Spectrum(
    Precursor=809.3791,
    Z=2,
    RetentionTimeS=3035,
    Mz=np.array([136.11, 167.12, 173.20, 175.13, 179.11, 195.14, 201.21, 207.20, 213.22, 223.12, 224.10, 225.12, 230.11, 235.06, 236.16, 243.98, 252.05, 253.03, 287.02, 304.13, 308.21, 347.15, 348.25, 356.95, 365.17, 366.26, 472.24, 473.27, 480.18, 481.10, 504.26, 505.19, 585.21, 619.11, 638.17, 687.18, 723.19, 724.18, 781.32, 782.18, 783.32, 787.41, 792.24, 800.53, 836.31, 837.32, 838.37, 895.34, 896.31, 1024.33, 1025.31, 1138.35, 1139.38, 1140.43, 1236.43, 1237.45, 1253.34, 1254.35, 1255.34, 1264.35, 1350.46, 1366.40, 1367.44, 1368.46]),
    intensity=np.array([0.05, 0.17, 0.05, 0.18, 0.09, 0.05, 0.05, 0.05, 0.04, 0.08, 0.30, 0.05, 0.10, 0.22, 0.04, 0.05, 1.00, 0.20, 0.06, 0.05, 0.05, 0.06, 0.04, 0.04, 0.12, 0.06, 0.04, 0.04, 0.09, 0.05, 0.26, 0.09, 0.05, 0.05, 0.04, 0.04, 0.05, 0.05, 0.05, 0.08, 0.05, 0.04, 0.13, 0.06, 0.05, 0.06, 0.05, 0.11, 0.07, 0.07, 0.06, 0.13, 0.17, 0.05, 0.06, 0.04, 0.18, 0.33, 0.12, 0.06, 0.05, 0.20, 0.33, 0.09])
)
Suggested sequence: GH(+57.02)IDNELYDSIER 40% or (+57.02)-GHIDNELYDSIER 30%
Neutral mass: 1616.744 Da
Matched peaks for the first candidate:
| m/z | ion |
|---|---|
| 136.11 | Imm-Y |
| 175.13 | y1 |
| 224.10 | a2 |
| 252.05 | b2 |
| 287.02 | y2-NH3 |
| 304.13 | y2 |
| 347.15 | b3-H2O |
| 365.17 | b3 |
| 480.18 | b4 |
| 504.26 | y4 |
| 505.19 | y4 isotope |
| 619.11 | y5 |
| 723.19 | b6 |
| 782.18 | y6 |
| 783.32 | y6 isotope |
| 800.53 | precursor-H2O++ |
| 836.31 | b7 |
| 895.34 | y7 |
| 896.31 | y7 isotope |
| 1024.33 | y8 |
| 1138.35 | y9 |
| 1236.43 | y10-NH3 |
| 1237.45 | y10-NH3 isotope |
| 1253.34 | y10 |
| 1366.40 | y11 |

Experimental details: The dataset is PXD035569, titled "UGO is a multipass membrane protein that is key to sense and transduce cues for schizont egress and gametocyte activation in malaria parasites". The specimen is from Plasmodium berghei ANKA. Co-immunoprecipitation from purified gametocytes, on-bead trypsin digestion; nanoLC (Easy nLC1200) ESI-MS/MS on Orbitrap Fusion Lumos, data-dependent acquisition, MS1 at 120000 resolution, 3 s cycle. Conditions of this sample: strain: ANKA; material: purified gametocytes; extract: co-immunoprecipitation, on-bead trypsin digest. The protein sample was treated with trypsin for digestion. MS/MS acquired on Orbitrap Fusion Lumos. Fragments were measured at unit resolution, so match them within 0.5 m/z.